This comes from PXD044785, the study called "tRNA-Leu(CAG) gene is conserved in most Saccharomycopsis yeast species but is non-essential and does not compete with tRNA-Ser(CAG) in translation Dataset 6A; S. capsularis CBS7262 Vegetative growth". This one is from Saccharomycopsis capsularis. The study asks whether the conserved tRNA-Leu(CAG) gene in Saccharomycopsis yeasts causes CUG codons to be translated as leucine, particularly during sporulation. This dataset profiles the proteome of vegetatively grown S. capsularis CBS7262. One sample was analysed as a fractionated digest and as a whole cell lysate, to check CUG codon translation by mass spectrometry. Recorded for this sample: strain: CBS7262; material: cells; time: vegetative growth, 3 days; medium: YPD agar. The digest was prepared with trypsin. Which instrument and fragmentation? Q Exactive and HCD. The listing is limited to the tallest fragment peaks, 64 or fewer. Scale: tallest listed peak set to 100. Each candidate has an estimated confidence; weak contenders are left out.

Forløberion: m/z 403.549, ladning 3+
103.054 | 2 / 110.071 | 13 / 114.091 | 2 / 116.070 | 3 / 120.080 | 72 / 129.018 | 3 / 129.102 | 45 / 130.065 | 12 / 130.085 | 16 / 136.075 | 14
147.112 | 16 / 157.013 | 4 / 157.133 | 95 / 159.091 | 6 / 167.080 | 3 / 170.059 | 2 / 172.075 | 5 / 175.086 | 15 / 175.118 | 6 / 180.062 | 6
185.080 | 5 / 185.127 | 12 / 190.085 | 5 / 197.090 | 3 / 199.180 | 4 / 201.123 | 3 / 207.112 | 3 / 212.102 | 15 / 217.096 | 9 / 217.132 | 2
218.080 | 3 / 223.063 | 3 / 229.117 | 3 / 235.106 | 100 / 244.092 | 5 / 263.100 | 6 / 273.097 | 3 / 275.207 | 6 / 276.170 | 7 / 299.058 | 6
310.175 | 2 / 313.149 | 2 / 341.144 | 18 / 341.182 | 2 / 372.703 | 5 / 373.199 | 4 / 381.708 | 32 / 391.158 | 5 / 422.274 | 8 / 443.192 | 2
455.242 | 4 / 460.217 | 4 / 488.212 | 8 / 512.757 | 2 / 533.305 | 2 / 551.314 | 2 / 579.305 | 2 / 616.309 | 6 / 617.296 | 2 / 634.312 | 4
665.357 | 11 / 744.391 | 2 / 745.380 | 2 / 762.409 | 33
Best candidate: AIDFPNEFKK (near certain)
Mods: none
Elemental formula: C57H85N13O16
Monoisotopic mass: 1207.6237 Da
Intensity explained: 77%
Bonds covered: 8 of 9
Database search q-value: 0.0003
Protein match: Vacuolar protein sorting-associated protein 29 (DASC09_038910, A0AAV5QPC5)
Precursor neutral mass: 1207.625 Da
Assignments: 120.080 (imm(F)), 129.102 (y1-H2O), 130.085 (y1-NH3), 147.112 (y1), 157.133 (a2), 185.127 (b2), 201.123 (internal-ID-CO), 212.102 (internal-PN), 229.117 (internal-ID), 235.106 (internal-DF-CO), 244.092 (internal-NE), 263.100 (internal-DF), 275.207 (y2), 276.170 (internal-FK), 341.144 (internal-PNE), 372.703 (y6-H2O++), 373.199 (y6-NH3++), 381.708 (y6++), 391.158 (internal-NEF), 422.274 (y3), 455.242 (y7++), 488.212 (internal-FPNE), 512.757 (y8++), 533.305 (y4-H2O), 551.314 (y4), 616.309 (internal-PNEFK), 665.357 (y5), 745.380 (y6-NH3), 762.409 (y6)